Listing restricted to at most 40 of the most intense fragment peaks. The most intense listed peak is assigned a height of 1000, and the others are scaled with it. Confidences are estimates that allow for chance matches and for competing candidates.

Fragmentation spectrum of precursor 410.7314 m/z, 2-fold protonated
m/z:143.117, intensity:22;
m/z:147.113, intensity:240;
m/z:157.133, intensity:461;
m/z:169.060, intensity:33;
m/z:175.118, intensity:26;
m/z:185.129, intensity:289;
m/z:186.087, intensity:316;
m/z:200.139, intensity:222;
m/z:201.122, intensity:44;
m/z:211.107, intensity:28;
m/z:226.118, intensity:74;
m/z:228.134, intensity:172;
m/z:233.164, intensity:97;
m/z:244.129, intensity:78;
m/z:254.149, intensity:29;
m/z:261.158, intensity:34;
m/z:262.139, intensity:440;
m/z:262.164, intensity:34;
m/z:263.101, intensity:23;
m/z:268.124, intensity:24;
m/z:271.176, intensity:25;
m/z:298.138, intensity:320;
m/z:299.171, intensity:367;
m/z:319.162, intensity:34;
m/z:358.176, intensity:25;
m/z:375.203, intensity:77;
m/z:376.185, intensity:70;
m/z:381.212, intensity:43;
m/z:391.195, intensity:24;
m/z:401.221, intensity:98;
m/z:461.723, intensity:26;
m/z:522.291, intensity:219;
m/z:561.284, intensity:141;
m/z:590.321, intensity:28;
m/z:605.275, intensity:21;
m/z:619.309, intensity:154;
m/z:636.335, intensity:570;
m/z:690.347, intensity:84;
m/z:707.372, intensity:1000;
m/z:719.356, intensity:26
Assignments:
- 147.113: y1+
- 262.139: y2+
- 522.291: y4+
- 636.335: y5+
- 707.372: y6+
- 185.129: b2+
- 299.171: b3+
- 244.129: y2-H2O+
- 391.195: y3-H2O+
- 619.309: y5-NH3+
- 690.347: y6-NH3+
- 157.133: a2+
- 271.176: a3+
- 186.087: internal-AN
- 200.139: internal-NL-CO
- 228.134: internal-NL
- 233.164: internal-LF-CO
- 261.158: internal-LF
- 263.101: internal-FD
- 375.203: internal-NLF
- 376.185: internal-LFD
ID: IANLFDK
Probability: 50%
Alternatives: LANLFDK - 50%
Neutral mass: 819.448 Da

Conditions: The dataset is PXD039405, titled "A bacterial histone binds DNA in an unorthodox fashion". Recorded for this sample: organism: Bdellovibrio bacteriovorus; material: cells; extract: whole cell extract; method: Q Exactive, HCD, 120 min gradient. Enzymatic digestion was performed using trypsin. The data were collected using HCD fragmentation.